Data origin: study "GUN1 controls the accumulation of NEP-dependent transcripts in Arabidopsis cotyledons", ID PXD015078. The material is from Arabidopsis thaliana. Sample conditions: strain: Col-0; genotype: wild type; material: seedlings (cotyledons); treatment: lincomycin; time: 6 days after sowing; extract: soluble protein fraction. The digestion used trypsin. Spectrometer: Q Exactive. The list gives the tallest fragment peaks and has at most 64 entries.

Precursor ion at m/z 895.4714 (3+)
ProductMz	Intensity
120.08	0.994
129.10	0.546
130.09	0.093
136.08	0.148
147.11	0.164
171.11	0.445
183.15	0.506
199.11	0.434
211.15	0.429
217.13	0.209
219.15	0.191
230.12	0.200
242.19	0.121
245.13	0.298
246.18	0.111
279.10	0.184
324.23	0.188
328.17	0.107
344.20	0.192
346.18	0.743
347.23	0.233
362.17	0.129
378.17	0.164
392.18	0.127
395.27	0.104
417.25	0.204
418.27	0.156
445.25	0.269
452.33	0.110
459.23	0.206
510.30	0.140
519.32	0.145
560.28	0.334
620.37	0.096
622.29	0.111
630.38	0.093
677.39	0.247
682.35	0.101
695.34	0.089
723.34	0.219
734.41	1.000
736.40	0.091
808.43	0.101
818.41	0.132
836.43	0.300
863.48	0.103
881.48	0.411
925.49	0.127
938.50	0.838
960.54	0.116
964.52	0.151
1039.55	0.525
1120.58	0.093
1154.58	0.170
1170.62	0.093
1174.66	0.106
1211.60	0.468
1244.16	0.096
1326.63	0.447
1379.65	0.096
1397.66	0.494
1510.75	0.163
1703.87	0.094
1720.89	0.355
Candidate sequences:
1. TPFVDYLKPIIADGDTGFGGTTATVK, 99%
PTMs: none
Formula: C123H190N28O39
Monoisotopic mass: 2683.3745 Da
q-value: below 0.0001
Measured neutral mass: 2683.392 Da
Fragment matches: {"y8+": 734.41, "Imm-F": 120.08, "y10+": 938.50, "b3+": 346.18, "y1-H2O+": 129.10, "y11+": 1039.55, "int PI-CO": 183.15, "y15+": 1397.66, "y13+": 1211.60, "y14+": 1326.63, "a2+": 171.11, "b2+": 199.11, "int PI": 211.15, "y9+": 881.48, "y18+": 1720.89, "b5+": 560.28, "b7+": 836.43, "int PF": 245.13, "b4+": 445.25, "y7+": 677.39, "y3+": 347.23, "b6+": 723.34, "int PF-CO": 217.13, "int PFVD": 459.23, "a4+": 417.25, "int PFV": 344.20, "int PII": 324.23, "int DY": 279.10, "y12+": 1154.58, "int VDY": 378.17, "y1+": 147.11, "y16+": 1510.75, "y4+": 418.27, "b8+": 964.52, "Imm-Y": 136.08, "y5+": 519.32, "int PIIAD": 510.30, "b7-H2O+": 818.41, "int FVD": 362.17, "int DYL": 392.18, "int LK": 242.19, "y2+": 246.18, "int PFVDY": 622.29, "int LKPI": 452.33, "b3-H2O+": 328.17, "b10+": 1174.66, "int PIIA": 395.27, "a7+": 808.43, "y15-H2O+": 1379.65, "y6+": 620.37, "y18-NH3+": 1703.87, "y22++": 1120.58, "y1-NH3+": 130.09}